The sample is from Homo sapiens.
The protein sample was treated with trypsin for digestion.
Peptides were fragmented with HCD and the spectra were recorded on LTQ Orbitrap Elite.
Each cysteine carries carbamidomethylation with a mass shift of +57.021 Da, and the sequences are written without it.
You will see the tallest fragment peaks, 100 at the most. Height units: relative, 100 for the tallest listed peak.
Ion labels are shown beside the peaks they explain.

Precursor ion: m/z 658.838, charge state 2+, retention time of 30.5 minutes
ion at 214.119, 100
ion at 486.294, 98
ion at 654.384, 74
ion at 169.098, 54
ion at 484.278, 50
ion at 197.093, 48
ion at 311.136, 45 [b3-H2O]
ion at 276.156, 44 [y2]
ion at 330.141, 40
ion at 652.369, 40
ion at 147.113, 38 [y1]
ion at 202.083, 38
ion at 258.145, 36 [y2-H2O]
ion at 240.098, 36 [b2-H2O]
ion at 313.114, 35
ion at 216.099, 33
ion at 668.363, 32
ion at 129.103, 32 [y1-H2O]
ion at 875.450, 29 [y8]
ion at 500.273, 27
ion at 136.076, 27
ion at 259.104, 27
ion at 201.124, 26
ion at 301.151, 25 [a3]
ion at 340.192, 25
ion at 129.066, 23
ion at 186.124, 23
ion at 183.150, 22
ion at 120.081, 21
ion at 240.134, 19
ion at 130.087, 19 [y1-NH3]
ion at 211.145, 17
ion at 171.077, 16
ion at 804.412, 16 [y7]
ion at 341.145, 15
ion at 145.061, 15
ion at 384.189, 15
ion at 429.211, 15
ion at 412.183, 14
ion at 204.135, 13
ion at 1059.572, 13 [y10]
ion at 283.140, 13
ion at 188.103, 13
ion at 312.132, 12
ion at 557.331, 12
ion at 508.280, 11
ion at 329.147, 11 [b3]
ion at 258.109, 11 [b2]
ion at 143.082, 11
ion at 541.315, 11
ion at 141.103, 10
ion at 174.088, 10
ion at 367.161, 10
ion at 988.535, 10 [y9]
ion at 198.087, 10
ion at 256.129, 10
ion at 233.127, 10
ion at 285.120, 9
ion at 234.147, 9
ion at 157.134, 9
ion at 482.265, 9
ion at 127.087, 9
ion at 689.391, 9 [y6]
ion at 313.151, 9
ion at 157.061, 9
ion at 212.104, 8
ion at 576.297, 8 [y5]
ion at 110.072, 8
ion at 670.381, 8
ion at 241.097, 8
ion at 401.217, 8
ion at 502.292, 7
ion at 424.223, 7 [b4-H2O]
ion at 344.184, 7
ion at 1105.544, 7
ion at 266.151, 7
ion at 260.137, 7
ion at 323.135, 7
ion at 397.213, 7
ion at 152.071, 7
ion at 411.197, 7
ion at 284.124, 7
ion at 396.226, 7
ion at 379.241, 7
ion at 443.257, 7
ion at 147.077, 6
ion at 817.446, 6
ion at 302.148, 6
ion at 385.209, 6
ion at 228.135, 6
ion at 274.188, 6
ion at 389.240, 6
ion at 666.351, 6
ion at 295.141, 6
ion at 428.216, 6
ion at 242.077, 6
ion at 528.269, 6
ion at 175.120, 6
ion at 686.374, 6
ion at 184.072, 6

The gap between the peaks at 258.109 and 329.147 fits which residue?
The two peaks differ by 71.038; this matches alanine (A), residue mass 71.037.

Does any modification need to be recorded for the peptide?
No modification to report.

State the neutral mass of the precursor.
Computed: 1315.661 Da. Method: (m/z − 1.00728) × 2.

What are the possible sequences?
1) EQALADLNSVEK (high)

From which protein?
Transforming acidic coiled-coil-containing protein 2 (TACC2, O95359), residues 2819 to 2830.

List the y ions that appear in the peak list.
y1, y2, y5, y6, y7, y8, y9 and y10.

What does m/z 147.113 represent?
The identity of the m/z 147.113 peak is y1: the last residue (K), charge 1+.